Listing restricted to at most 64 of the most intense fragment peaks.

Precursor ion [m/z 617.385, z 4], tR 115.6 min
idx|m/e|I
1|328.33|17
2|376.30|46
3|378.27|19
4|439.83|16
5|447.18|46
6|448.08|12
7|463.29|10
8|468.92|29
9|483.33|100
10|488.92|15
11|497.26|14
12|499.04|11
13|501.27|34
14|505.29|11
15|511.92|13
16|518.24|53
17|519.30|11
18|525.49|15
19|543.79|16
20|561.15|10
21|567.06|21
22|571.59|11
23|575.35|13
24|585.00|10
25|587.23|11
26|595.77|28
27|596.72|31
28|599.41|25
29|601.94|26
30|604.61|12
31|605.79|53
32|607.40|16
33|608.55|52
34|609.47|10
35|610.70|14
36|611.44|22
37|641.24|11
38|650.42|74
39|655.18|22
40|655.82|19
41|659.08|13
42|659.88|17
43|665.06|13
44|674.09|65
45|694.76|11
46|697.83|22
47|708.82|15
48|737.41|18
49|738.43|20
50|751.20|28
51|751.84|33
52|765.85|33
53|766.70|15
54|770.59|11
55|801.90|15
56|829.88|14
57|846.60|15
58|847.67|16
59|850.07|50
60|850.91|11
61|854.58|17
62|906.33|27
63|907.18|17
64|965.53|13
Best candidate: (+229.16)-K(+229.16)PAPLPSPGLGGPALHAAK(+229.16)
How sure: firm, 99%
Molecular formula: C106[13C]12H195N26[15N]3O27 | Calculated mass: 2465.5091 Da | Share of listed intensity explained: 47% | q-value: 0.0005 | Protein's organism: Mus musculus | Order not fixed by the main ion series: P2-A3, P4-L5, P6-S7, G9-L10, P13-A14
Ion assignments: 376.30 = y1 | 378.27 = b3(2+) | 447.18 = y2 | 448.08 = y2 iso1 | 483.33 = b5(2+) | 501.27 = y14(3+) or y3-17 | 518.24 = y3 | 519.30 = y3 iso1 | 575.35 = b7(2+) | 587.23 = b1 | 610.70 = y11(2+) | 650.42 = b16(3+) | 655.18 = y4 | 674.09 = b17(3+) | 708.82 = b10(2+) | 737.41 = b11(2+) or b3-18 | 738.43 = b3-17 | 751.84 = y14(2+) | 765.85 = b12(2+) | 850.07 = b14(2+) | 965.53 = b5

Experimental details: Organisms in this study: Homo sapiens and Mus musculus. The study asks how loss or mutation of the proteasome shuttle UBQLN2, linked to familial ALS/FTD, changes the proteome of mouse neural tissue. This dataset is one TMT10-plex of hippocampus from Ubqln2 knockout and wild-type littermate male mice. It was split into 12 high-pH reversed-phase fractions, each analysed by SPS-MS3. Sample conditions: material: hippocampus; tmt channels: Ubqln2 knockout and wild type littermates mixed; method: TMT10-plex SPS-MS3, Orbitrap Fusion; fraction: 8. The protease here was trypsin. Note that fragmentation was by CID. The fragment scans are low resolution (about ±0.5 m/z).